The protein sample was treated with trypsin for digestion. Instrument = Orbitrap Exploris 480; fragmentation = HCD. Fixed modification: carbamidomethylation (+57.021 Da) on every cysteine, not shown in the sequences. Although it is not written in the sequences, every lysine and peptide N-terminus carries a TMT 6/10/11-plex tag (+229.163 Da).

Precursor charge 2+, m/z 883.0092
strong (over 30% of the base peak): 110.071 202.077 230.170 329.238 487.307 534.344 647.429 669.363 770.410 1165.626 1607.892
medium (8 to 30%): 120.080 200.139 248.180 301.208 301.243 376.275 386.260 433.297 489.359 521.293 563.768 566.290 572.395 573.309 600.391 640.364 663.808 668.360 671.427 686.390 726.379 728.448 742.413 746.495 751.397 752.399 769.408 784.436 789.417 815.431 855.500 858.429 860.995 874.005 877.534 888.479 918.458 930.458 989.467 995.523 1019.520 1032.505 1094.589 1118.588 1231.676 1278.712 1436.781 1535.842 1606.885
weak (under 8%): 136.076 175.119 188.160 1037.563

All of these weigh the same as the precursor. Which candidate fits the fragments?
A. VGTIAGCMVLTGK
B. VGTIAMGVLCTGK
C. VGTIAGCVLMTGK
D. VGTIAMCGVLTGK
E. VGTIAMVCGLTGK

A
How many b and y ions match? 21 for A, 13 for B, 17 for C, 17 for D and 15 for E.

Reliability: almost certain
Annotated peaks: 230.170 -> whole tag | 301.243 -> a1 | 329.238 -> b1 | 376.275 -> y1 | 386.260 -> b2 | 433.297 -> y2 | 487.307 -> b3 | 534.344 -> y3 | 572.395 -> a4 | 600.391 -> b4 | 647.429 -> y4 | 671.427 -> b5 | 728.448 -> b6 | 746.495 -> y5 | 874.005 -> prec-H2O++ | 877.534 -> y6 | 888.479 -> b7 | 1019.520 -> b8 | 1037.563 -> y7 | 1094.589 -> y8 | 1118.588 -> b9 | 1165.626 -> y9 | 1231.676 -> b10 | 1278.712 -> y10 | 1436.781 -> y12